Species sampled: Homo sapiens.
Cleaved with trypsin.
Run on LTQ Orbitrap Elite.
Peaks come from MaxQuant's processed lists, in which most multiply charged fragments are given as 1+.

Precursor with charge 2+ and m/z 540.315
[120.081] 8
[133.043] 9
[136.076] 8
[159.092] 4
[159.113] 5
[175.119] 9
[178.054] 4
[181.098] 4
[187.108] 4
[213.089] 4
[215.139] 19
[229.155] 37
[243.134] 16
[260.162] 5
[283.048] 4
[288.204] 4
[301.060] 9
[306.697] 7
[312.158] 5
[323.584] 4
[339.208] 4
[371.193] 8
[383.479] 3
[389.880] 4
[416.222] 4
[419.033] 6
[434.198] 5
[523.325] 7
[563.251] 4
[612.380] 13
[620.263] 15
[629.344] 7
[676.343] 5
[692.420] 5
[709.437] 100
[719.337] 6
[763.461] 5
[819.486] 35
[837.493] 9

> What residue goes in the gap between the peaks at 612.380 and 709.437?
The difference is 97.057, which corresponds to proline (P), residue mass 97.053.

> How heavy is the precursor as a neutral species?
1078.615 Da, the result of (m/z minus 1.00728) times 2.

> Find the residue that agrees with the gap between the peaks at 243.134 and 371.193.
The gap comes to 128.059. The residue that fits is glutamine (Q), residue mass 128.059.

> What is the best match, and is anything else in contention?
  LEQPPNLLR (prob. 99%)

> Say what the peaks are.
175.119 y1+, 215.139 a2+, 243.134 b2+, 288.204 y2+, 306.697 y5++, 371.193 b3+, 612.380 y5+, 709.437 y6+, 837.493 y7+

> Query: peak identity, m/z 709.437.
m/z 709.437 represents y6+, namely the last 6 residues (PPNLLR), charge 1+.